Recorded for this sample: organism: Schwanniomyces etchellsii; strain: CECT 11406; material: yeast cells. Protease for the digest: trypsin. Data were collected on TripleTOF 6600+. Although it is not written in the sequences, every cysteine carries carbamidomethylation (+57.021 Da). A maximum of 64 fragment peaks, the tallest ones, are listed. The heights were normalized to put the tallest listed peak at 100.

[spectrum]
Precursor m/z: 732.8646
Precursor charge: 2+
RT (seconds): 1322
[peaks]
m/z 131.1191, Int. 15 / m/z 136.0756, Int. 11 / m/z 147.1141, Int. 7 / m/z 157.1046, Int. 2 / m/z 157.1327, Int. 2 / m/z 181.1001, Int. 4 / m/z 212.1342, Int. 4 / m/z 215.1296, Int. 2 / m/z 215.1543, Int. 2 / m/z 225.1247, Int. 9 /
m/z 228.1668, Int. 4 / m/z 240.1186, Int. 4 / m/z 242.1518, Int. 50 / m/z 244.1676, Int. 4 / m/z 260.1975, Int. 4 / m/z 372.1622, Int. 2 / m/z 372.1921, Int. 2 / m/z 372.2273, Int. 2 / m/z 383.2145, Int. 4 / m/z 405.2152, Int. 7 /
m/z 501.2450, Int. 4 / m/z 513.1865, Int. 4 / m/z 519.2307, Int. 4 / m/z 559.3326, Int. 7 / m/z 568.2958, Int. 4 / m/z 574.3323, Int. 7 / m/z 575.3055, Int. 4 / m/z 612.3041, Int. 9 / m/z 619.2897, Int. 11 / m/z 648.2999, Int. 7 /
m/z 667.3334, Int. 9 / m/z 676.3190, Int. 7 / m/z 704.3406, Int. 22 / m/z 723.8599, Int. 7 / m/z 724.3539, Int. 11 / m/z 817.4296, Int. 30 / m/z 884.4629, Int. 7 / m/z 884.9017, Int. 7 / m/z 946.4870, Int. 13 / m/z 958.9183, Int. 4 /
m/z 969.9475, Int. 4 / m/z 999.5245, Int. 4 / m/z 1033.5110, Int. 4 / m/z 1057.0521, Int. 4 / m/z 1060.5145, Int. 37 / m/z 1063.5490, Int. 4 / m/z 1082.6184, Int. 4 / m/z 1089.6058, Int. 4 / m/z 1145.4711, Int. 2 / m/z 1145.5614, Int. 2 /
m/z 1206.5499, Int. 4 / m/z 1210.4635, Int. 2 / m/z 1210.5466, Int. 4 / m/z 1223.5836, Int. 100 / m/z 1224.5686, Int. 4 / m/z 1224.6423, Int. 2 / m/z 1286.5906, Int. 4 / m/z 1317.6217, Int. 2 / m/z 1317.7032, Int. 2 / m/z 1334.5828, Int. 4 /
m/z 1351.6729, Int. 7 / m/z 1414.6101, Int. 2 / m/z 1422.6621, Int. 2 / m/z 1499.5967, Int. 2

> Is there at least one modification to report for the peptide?
No modification to report.

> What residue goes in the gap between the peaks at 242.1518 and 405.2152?
Spacing 163.0634 -> tyrosine (Y), residue mass 163.0633.

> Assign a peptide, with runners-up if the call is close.
LQYNELEEDALK
Confidence: 0.99

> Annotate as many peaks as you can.
1223.5836 (y10), 242.1518 (b2), 1060.5145 (y9), 817.4296 (y7), 704.3406 (y6), 946.4870 (y8), 136.0756 (imm(Y)), 724.3539 (prec-NH3^2), 612.3041 (y10^2), 225.1247 (b2-NH3), 723.8599 (prec-H2O^2), 147.1141 (y1), 405.2152 (b3), 648.2999 (b5), 676.3190 (y11^2), 260.1975 (y2), 501.2450 (b4-H2O), 575.3055 (y5), 1206.5499 (y10-NH3)

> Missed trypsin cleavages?
No site was missed.

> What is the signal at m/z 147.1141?
m/z 147.1141, ion y1, the last residue (K), charge 1+.